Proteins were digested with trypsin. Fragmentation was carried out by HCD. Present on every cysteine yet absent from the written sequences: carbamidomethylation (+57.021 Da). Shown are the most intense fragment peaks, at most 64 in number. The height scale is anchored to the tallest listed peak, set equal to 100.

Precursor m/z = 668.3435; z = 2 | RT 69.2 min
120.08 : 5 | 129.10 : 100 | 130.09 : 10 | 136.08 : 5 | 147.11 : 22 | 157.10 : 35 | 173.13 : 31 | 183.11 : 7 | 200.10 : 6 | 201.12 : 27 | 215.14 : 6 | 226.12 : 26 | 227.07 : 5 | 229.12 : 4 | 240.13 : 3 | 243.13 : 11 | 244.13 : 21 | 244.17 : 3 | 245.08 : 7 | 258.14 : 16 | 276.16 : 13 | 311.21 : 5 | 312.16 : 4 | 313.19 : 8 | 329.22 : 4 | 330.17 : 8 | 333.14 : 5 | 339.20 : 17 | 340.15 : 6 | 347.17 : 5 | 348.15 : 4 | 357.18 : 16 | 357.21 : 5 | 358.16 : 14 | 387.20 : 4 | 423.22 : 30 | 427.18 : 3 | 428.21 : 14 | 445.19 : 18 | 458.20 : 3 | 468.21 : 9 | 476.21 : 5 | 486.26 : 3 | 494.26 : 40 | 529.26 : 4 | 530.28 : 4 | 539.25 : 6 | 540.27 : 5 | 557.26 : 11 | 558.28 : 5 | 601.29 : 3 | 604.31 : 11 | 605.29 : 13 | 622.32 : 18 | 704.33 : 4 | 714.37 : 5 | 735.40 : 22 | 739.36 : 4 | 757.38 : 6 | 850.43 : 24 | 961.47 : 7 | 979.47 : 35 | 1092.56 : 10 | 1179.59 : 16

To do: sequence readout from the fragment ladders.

A precursor at m/z 668.3435 with charge 2+ means a neutral mass of 1334.672 Da.

The y-ion series, read from the C-terminus, with a start of 19.018 (water plus a proton):
y1 147.11: +128.09 = K
y2 276.16: +129.05 = E
y3 423.22: +147.06 = F
y4 494.26: +71.04 = A
y5 622.32: +128.06 = Q
y6 735.40: +113.08 = L/I
y7 850.43: +115.03 = D
y8 979.47: +129.04 = E
y9 1092.56: +113.09 = L/I
y10 1179.59: +87.03 = S
Gap from the last y ion to MH+: 156.09 = maybe R, or G + V; order not shown

b ladder, starting at 1.007 for a proton, read from the N-terminus:
b(n) 157.10: +156.09 = maybe R, or G + V; order not shown
b(n) 244.13: +87.03 = S
b(n) 357.21: +113.08 = L/I
b(n) 486.26: +129.05 = E
b(n) 601.29: +115.03 = D
b(n) 714.37: +113.08 = L/I

These steps get as far as {156.09}SLEDLQAFEK, leaving the gaps open. L stands for leucine or isoleucine, which have the same mass.

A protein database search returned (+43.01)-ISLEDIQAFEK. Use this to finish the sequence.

(+43.01)-I weighs 156.090, for the gap of 156.09.
Total: 1334.672 Da calculated, 1334.672 Da from the precursor.

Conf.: 0.99
Peak labels: a_1 (129.10) | y_4 (494.26) | b_1 (157.10) | y_8 (979.47) | internal SL-CO (173.13) | y_3 (423.22) | internal SL (201.12) | b_2-H2O (226.12) | y_7 (850.43) | y_1 (147.11) | y_6 (735.40) | b_2 (244.13) | y_5 (622.32) | internal SLED (445.19) | b_3-H2O (339.20) | y_10 (1179.59) | internal DIQ (357.18) | y_2-H2O (258.14) | internal DIQA (428.21) | internal LED (358.16) | y_2 (276.16) | y_5-NH3 (605.29) | internal LE (243.13) | y_5-H2O (604.31) | y_1-NH3 (130.09) | y_9 (1092.56) | internal IQA (313.19) | internal SLE (330.17) | internal ED (245.08) | internal SL-H2O (183.11) | y_8-H2O (961.47) | internal LED-H2O (340.15) | internal QA (200.10) | internal LE-CO (215.14) | imm F (120.08) | internal QAF (347.17) | internal QAFE (476.21) | internal ED-H2O (227.07) | b_6 (714.37) | b_3 (357.21) | internal DI (229.12) | a_3 (329.22) | internal AFE (348.15) | internal SLE-H2O (312.16) | b_5 (601.29) | b_4 (486.26)